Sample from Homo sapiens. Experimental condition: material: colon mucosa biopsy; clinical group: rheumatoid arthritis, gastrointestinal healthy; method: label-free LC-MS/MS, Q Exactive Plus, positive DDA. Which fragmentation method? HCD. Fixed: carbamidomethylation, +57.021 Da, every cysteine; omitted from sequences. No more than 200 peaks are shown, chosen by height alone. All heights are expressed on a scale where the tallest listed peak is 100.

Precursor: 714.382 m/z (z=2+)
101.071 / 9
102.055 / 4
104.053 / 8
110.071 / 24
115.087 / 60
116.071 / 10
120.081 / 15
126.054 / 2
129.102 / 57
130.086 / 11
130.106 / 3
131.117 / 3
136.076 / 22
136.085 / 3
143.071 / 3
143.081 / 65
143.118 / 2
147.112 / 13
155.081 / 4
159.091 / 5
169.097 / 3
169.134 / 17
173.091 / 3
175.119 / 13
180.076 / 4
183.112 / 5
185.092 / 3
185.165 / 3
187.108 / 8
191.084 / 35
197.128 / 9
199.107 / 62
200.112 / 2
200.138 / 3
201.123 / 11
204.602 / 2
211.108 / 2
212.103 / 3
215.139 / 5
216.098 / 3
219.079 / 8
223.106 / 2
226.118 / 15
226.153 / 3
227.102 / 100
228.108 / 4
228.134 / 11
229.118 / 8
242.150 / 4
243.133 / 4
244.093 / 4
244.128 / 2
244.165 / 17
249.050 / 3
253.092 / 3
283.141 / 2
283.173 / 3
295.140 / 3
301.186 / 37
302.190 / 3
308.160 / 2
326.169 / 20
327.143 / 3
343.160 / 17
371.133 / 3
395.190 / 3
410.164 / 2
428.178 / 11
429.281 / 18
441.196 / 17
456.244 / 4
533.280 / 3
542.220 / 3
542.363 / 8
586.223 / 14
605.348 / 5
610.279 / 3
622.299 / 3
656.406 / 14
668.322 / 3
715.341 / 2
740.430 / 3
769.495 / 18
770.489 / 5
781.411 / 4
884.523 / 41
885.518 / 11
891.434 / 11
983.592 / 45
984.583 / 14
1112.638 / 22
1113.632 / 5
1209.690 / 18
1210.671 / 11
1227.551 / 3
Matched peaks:
y1 +K: 147.11
y2 +P: 244.17
y3 +G: 301.19
y4 +K: 429.28
y5 +L: 542.36
y6 +N: 656.41
y7 +L: 769.50
y8 +D: 884.52
y9 +V: 983.59
y10 +E: 1112.64
y11 +P: 1209.69
y11²⁺: 605.35
b2 +SM: 219.08
y1-H2O: 129.10
y1-NH3: 130.09
y2-H2O: 226.15
a2: 191.08
internal PEV-H2O: 308.16
internal PEV: 326.17
internal DLN: 343.16
internal PEVD: 441.20
internal DLNL: 456.24
internal PEVDLN: 668.32
imm E: 102.06
imm M: 104.05
y1-H2O iso1: 130.11
y3 iso1: 302.19
y8 iso1: 885.52
y10 iso1: 1113.63
Peptide: SMPEVDLNLKGPK - 99%
PTMs: none | Molecular formula: C62H106N16O20S | Bonds covered: 11 of 12 | Taxon: Homo sapiens | Neutral mass: 1426.749 Da | Residues the ladder does not order: S1-M2